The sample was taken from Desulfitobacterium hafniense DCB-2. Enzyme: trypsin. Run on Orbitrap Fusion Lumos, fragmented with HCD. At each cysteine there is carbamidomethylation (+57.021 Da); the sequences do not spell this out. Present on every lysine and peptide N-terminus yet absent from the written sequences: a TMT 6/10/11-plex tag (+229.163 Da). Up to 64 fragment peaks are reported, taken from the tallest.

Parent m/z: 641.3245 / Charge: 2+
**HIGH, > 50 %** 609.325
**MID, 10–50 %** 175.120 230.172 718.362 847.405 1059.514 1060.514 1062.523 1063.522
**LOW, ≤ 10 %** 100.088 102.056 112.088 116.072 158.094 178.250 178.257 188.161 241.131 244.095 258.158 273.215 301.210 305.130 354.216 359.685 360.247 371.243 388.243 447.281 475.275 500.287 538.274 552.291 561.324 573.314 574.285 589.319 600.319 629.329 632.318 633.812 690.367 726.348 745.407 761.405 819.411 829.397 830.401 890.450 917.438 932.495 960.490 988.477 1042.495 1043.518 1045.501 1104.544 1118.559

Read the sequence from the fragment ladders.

The precursor ion at m/z 641.3245 carries charge 2+, so its neutral mass is 1280.634 Da.

We read the b series from the N-terminus, starting from a proton (1.007):
b1 301.210: +300.203 = A with the terminal +229.16
b2 388.243: +87.033 = S
b3 475.275: +87.032 = S
b4 589.319: +114.044 = N
b5 718.362: +129.043 = E
b6 847.405: +129.043 = E
b7 960.490: +113.085 = L/I
From the last b ion up to MH+ less water: 303.14 = a gap (could be M(+15.99) + R, in either order)

Reading, N- to C-terminus: ASSNEEL[303.14 Da] (unresolved stretches are given as masses). Leu and Ile weigh the same, so both are written L.

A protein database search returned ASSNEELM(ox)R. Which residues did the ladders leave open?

303.14 = M(ox)R (calculated 303.137)
Calculated mass 1280.623 Da; observed 1280.634 Da.

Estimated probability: 0.99
Fragment annotation: [(102.06, "imm. E"), (112.09, "imm. R-NH3"), (158.09, "y1-NH3"), (175.12, "y1"), (230.17, "intact tag"), (258.16, "y2-CH4SO"), (273.22, "a1"), (301.21, "b1"), (305.13, "y2-NH3"), (360.25, "a2"), (371.24, "y3-CH4SO"), (388.24, "b2"), (447.28, "a3"), (475.28, "b3"), (500.29, "y4-CH4SO"), (561.32, "a4"), (589.32, "b4"), (609.33, "p-CH4SO 2+"), (629.33, "y5-CH4SO"), (632.32, "p-H2O 2+"), (690.37, "a5"), (718.36, "b5"), (819.41, "a6"), (829.40, "b6-H2O"), (830.40, "y7-CH4SO"), (847.41, "b6"), (917.44, "y8-CH4SO"), (932.50, "a7"), (960.49, "b7")]